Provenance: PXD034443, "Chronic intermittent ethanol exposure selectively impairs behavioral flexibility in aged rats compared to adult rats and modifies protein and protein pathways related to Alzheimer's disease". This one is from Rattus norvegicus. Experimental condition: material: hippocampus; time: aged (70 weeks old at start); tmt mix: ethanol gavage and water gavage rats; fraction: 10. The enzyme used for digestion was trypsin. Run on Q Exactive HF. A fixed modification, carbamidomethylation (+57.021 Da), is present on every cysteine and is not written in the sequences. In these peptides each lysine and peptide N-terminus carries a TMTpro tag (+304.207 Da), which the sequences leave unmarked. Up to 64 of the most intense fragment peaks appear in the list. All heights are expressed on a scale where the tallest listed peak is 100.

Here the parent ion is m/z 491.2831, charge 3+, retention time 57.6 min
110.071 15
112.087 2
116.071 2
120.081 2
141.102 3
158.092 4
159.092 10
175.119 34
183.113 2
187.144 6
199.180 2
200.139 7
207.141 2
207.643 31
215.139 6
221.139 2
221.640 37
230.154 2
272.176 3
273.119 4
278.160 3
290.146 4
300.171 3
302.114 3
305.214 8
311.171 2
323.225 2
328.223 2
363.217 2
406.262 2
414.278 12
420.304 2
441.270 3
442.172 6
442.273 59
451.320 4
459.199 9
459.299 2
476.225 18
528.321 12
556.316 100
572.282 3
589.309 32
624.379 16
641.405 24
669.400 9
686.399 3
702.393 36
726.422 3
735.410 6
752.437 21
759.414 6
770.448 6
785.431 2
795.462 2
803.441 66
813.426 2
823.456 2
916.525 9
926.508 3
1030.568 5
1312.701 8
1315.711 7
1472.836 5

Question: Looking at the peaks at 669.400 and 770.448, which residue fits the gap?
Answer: Taking the difference yields 101.048, in agreement with threonine (T), residue mass 101.048.

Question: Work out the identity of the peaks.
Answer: 175.12 -> y1 +R, 290.15 -> y2 +D, 476.23 -> y3 +W, 589.31 -> y4 +L, 702.39 -> y5 +L, 803.44 -> y6 +T, 916.53 -> y7 +I, 1030.57 -> y8 +N, 442.27 -> b1 +H, 221.64 -> b1++, 556.32 -> b2 +N, 669.40 -> b3 +I, 770.45 -> b4 +T, 158.09 -> y1-NH3, 273.12 -> y2-NH3, 459.20 -> y3-NH3, 572.28 -> y4-NH3, 785.43 -> y6-H2O, 752.44 -> b4-H2O, 414.28 -> a1, 528.32 -> a2, 641.41 -> a3, 187.14 -> internal IT-CO, 215.14 -> internal IT, 272.18 -> internal LW-CO, 300.17 -> internal LW, 302.11 -> internal WD, 328.22 -> internal ITL, 110.07 -> immonium H, 112.09 -> immonium R-NH3, 159.09 -> immonium W, 305.21 -> cleaved tag

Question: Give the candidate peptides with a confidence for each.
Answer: HNITLLWDR (almost certain)

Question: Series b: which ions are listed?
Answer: b1, b2, b3 and b4.

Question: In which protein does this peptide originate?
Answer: Mitochondrial disaggregase (Clpb, Q9WTT2), residues 565 to 573; it is shared, with other genes numbering 1.

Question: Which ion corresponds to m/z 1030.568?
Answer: Ion y8 is the peak at m/z 1030.568: the last 8 residues (NITLLWDR), charge 1+.

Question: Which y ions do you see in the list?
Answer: y1, y2, y3, y4, y5, y6, y7 and y8.